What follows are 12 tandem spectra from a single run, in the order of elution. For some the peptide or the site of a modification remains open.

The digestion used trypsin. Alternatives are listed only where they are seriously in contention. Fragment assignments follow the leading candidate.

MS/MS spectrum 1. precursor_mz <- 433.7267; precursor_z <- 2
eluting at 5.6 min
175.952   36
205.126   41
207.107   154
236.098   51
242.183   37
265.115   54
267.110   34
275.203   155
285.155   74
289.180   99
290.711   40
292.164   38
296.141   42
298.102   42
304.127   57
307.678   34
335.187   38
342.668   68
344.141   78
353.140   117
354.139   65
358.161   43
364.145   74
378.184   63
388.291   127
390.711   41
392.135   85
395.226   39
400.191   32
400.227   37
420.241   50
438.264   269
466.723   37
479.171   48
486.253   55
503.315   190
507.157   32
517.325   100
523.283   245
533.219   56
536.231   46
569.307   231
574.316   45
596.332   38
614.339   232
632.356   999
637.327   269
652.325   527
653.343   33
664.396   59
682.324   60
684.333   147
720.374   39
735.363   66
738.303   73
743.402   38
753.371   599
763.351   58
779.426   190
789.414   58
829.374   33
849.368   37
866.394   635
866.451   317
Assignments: none
Top hit: unidentified

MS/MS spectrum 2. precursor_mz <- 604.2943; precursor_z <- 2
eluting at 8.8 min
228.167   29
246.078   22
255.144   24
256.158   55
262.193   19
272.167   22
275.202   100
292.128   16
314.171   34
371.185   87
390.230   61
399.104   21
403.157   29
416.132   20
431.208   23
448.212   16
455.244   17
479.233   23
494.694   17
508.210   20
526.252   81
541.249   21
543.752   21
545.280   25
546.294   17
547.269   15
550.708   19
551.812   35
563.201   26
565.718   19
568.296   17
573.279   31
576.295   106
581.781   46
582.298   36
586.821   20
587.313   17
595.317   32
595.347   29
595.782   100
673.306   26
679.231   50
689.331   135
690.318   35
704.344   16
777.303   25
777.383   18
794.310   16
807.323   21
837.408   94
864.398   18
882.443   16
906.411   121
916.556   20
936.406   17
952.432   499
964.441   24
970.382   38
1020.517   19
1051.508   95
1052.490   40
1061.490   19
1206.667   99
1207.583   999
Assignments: 390.230 [y(3)] | 576.295 [y(5)] | 837.408 [y(7)] | 952.432 [y(8)] | 1051.508 [y(9)] | 526.252 [y(9)(2+)] | 689.331 [b(6)] | 1061.490 [b(9)] | 673.306 [y(6)-NH3] | 228.167 [a(2)] | 595.782 [parent-NH3(2+)] | 1207.583 [parent]
Top hit: [Carbamidomethyl]-VVDFNGEDKK - probable, 85%

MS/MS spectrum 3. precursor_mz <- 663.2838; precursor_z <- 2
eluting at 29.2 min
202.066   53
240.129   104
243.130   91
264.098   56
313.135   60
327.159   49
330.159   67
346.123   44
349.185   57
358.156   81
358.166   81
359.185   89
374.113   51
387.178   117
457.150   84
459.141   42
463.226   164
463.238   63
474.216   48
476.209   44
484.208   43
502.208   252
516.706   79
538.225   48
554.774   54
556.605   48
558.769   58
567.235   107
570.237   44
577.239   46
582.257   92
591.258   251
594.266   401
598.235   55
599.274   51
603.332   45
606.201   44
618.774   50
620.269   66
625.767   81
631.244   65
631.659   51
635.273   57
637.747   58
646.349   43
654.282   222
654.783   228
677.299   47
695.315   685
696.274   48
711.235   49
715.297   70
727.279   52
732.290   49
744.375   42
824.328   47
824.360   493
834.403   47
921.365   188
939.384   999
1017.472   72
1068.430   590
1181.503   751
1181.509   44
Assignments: 349.185 [y(3)] | 463.238 [y(4)] | 594.266 [y(5)] | 695.315 [y(6)] | 824.360 [y(7)] | 939.384 [y(8)] | 1068.430 [y(9)] | 1181.509 [y(10)] | 591.258 [y(10)(2+)] | 387.178 [b(4)] | 502.208 [b(5)] | 631.244 [b(6)] | 732.290 [b(7)] | 577.239 [y(5)-NH3] | 677.299 [y(6)-H2O] | 921.365 [y(8)-H2O] | 582.257 [y(10)-H2O(2+)] | 625.767 [y(11)-H2O(2+)] | 240.129 [b(3)-H2O] | 484.208 [b(5)-H2O] | 474.216 [a(5)] | 654.282 [parent-H2O(2+)] | 654.783 [parent-NH3(2+)] | 243.130 [int(LE)] | 346.123 [int(DQ[Deamidated]T)] | 358.156 [int(LED)] | 374.113 [int(EDQ[Deamidated])]
Top hit: GSLEDQ[Deamidated]TMNMAK - secure, 99%

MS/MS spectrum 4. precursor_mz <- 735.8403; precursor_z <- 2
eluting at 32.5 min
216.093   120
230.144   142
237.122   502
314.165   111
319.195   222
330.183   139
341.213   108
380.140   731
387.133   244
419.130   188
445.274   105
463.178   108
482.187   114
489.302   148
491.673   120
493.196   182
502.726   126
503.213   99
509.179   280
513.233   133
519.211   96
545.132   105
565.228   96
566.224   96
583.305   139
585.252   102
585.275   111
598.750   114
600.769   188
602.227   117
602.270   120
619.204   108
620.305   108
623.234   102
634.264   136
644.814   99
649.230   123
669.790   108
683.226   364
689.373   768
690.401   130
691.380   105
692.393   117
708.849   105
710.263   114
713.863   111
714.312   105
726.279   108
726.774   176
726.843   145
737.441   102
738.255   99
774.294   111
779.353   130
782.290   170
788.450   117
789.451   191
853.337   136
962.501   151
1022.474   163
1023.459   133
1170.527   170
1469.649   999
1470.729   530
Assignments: none
Top hit: not identified

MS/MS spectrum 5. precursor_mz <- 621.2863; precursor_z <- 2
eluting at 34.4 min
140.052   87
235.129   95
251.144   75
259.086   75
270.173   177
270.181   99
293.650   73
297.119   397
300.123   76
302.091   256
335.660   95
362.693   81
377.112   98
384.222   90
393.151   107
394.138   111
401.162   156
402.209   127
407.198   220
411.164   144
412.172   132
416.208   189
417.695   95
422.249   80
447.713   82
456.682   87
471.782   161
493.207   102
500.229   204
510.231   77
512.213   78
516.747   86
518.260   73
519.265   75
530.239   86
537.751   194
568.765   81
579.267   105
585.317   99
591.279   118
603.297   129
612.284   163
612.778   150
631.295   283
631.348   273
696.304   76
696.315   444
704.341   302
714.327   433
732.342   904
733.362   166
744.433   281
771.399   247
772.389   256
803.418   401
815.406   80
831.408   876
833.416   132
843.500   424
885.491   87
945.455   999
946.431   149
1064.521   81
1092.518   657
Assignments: 411.164 [y(3)] | 510.231 [y(4)] | 416.208 [b(4)] | 530.239 [b(5)] | 631.295 [b(6)] | 732.342 [b(7)] | 831.408 [b(8)] | 945.455 [b(9)] | 1092.518 [b(10)] | 394.138 [y(3)-NH3] | 493.207 [y(4)-NH3] | 714.327 [b(7)-H2O] | 407.198 [b(8)-H2O(2+)] | 537.751 [b(10)-H2O(2+)] | 603.297 [a(6)] | 803.418 [a(8)] | 1064.521 [a(10)] | 612.284 [parent-H2O(2+)] | 612.778 [parent-NH3(2+)]
Top hit: RMGANTTVNFM - secure, 99%

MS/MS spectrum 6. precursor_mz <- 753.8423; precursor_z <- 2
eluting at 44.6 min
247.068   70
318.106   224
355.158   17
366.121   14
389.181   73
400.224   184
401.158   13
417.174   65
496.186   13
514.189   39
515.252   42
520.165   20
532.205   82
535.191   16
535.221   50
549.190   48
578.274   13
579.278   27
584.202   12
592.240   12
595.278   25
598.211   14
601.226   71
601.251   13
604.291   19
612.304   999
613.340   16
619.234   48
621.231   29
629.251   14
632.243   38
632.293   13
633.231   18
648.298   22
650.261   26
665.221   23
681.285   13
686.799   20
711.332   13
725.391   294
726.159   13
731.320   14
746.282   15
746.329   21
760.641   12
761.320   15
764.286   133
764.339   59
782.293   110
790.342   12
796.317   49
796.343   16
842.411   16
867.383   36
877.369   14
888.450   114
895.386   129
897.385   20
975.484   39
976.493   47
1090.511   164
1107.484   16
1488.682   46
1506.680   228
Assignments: 400.224 [y(3)] | 515.252 [y(4)] | 612.304 [y(5)] | 725.391 [y(6)] | 888.450 [y(7)] | 975.484 [y(8)] | 1090.511 [y(9)] | 247.068 [b(2)] | 318.106 [b(3)] | 417.174 [b(4)] | 532.205 [b(5)] | 619.234 [b(6)] | 782.293 [b(7)] | 895.386 [b(8)] | 1107.484 [b(10)] | 595.278 [y(5)-NH3] | 514.189 [b(5)-H2O] | 601.226 [b(6)-H2O] | 764.286 [b(7)-H2O] | 877.369 [b(8)-H2O] | 389.181 [a(4)] | 867.383 [a(8)] | 1506.680 [parent] | 976.493 [y(8) iso1]
Top hit: MDAVDSYIPDPQR - secure, 99%

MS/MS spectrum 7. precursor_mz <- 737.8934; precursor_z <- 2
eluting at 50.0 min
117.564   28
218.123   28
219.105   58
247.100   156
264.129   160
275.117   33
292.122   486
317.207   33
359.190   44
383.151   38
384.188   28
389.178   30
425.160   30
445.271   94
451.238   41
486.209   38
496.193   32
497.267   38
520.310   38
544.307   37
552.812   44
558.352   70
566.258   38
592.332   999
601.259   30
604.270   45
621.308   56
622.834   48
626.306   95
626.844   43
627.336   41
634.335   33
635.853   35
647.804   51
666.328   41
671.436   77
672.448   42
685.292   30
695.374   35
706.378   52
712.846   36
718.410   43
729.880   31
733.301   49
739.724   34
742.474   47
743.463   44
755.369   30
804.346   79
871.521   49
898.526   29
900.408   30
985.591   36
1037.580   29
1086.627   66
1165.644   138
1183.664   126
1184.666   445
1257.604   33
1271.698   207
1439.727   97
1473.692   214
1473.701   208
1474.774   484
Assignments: 445.271 [y(5)] | 558.352 [y(6)] | 671.436 [y(7)] | 742.474 [y(8)] | 871.521 [y(9)] | 1086.627 [y(11)] | 1183.664 [y(12)] | 592.332 [y(12)(2+)] | 635.853 [y(13)(2+)] | 292.122 [b(2)] | 389.178 [b(3)] | 604.270 [b(5)] | 733.301 [b(6)] | 804.346 [b(7)] | 1165.644 [y(12)-H2O] | 626.844 [y(13)-H2O(2+)] | 627.336 [y(13)-NH3(2+)] | 900.408 [b(8)-NH3] | 264.129 [a(2)] | 1474.774 [parent] | 626.306 [int(PTNEAL)]
Top hit: [Carbamidomethyl]-FSPTNEALIGAAVK - probable, 90%

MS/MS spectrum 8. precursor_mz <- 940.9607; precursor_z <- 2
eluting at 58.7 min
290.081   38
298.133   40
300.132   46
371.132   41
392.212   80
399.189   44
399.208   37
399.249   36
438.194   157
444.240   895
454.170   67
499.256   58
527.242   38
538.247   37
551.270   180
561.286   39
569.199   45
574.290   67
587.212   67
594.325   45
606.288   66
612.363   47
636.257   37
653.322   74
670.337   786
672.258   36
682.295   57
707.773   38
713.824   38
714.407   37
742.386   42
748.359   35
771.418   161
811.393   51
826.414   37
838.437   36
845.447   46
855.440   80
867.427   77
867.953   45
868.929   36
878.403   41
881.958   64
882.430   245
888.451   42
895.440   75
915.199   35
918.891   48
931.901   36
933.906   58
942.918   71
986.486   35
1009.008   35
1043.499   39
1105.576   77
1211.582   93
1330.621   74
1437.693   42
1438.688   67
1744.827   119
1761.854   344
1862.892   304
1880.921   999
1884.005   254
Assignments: 444.240 [y(4)] | 670.337 [y(6)] | 838.437 [y(8)] | 895.440 [y(9)] | 867.427 [y(16)(2+)] | 855.440 [b(7)] | 986.486 [b(8)] | 1043.499 [b(9)] | 1211.582 [b(11)] | 606.288 [b(11)(2+)] | 1437.693 [b(13)] | 1761.854 [b(16)] | 653.322 [y(6)-NH3] | 1744.827 [b(16)-NH3] | 1880.921 [parent] | 438.194 [int(PEPN)] | 1438.688 [b(13) iso1]
Top hit: FLHTLENMGPAPEPNLT - probable, 85%

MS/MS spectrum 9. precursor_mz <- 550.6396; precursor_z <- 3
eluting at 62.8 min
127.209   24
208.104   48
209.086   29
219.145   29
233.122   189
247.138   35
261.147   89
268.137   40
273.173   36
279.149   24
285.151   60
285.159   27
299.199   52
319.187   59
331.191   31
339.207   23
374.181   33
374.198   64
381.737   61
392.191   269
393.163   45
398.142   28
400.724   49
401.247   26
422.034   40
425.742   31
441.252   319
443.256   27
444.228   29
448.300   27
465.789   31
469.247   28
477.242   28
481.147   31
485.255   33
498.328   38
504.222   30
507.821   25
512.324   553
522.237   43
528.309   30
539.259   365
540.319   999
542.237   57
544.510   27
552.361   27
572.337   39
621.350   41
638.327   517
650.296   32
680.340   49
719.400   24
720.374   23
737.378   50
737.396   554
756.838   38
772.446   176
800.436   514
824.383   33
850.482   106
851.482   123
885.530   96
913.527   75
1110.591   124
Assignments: 392.191 [y(3)] | 539.259 [y(4)] | 638.327 [y(5)] | 737.396 [y(6)] | 850.482 [y(7)] | 425.742 [y(7)(2+)] | 1110.591 [y(9)] | 285.159 [b(2)] | 441.252 [b(4)] | 540.319 [b(5)] | 319.187 [b(6)(2+)] | 800.436 [b(7)] | 400.724 [b(7)(2+)] | 913.527 [b(8)] | 374.181 [y(3)-H2O] | 522.237 [y(4)-NH3] | 720.374 [y(6)-NH3] | 268.137 [b(2)-NH3] | 621.350 [b(11)-NH3(2+)] | 512.324 [a(5)] | 285.151 [int(QVG)] | 572.337 [int(PYIVV)]
Top hit: RQVGVPYIVVFMNK - secure, 99%

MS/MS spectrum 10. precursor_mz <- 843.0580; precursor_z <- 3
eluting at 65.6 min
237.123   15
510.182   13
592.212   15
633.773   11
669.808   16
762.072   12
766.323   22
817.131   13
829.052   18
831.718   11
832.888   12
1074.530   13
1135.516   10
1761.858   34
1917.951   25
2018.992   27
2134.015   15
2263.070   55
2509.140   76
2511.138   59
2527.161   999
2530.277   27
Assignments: 633.773 [y(12)(2+)] | 1761.858 [y(17)] | 1917.951 [y(19)] | 2018.992 [y(20)] | 1074.530 [y(21)(2+)] | 2263.070 [y(22)] | 766.323 [b(7)] | 237.123 [a(2)] | 2527.161 [parent]
Top hit: YTDETGVPVTVVTAASGTYESTLK + a calcium ion in place of two protons (+37.947 Da) (site open) - uncertain, 40%

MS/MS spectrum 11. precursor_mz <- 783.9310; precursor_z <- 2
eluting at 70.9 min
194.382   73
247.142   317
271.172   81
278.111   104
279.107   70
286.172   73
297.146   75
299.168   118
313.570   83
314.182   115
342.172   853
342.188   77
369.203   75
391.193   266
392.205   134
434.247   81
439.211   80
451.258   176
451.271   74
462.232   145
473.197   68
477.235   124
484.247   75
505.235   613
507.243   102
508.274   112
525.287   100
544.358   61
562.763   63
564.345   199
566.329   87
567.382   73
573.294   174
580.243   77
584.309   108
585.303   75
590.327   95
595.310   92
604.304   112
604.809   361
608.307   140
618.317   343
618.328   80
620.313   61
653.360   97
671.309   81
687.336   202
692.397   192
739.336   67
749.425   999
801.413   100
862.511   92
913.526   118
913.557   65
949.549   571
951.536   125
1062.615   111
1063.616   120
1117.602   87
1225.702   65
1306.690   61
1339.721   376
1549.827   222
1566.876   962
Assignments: 451.271 [y(3)] | 564.345 [y(4)] | 692.397 [y(5)] | 749.425 [y(6)] | 862.511 [y(7)] | 949.549 [y(8)] | 1062.615 [y(9)] | 1225.702 [y(10)] | 1339.721 [y(11)] | 342.172 [b(3)] | 505.235 [b(4)] | 618.328 [b(5)] | 271.172 [y(2)-NH3] | 434.247 [y(3)-NH3] | 687.336 [b(6)-H2O] | 801.413 [b(7)-NH3] | 314.182 [a(3)] | 590.327 [a(5)] | 278.111 [int(NY)] | 299.168 [int(IGQ)] | 391.193 [int(NYL)] | 462.232 [int(ANYL)] | 1063.616 [y(9) iso1]
Top hit: [Carbamidomethyl]-VANYLSIGQIYLR - favoured, 75%

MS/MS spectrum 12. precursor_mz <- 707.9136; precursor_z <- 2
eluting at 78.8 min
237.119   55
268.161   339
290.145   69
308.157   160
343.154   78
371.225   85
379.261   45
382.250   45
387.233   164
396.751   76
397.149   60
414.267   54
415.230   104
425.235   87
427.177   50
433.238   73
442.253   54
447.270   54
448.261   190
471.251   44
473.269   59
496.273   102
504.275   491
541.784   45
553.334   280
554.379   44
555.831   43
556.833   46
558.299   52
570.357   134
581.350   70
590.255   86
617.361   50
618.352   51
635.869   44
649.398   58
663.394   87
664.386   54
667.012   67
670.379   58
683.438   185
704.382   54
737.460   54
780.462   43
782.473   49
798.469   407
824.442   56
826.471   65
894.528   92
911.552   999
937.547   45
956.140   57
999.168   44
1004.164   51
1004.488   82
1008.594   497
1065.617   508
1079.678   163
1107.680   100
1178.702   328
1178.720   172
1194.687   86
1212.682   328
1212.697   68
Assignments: 237.119 [y(2)] | 308.157 [y(3)] | 504.275 [y(5)] | 617.361 [y(6)] | 570.357 [b(5)] | 683.438 [b(6)] | 798.469 [b(7)] | 911.552 [b(8)] | 1008.594 [b(9)] | 1107.680 [b(10)] | 1178.720 [b(11)] | 663.394 [b(12)(2+)] | 553.334 [b(5)-NH3] | 780.462 [b(7)-H2O] | 894.528 [b(8)-NH3] | 447.270 [b(8)-H2O(2+)] | 581.350 [b(11)-NH3(2+)] | 1079.678 [a(10)] | 268.161 [int(PVA)] | 415.230 [int(PVAF)] | 425.235 [int(DIPV)]
Top hit: IKITNIDIPVAFA - secure, 99%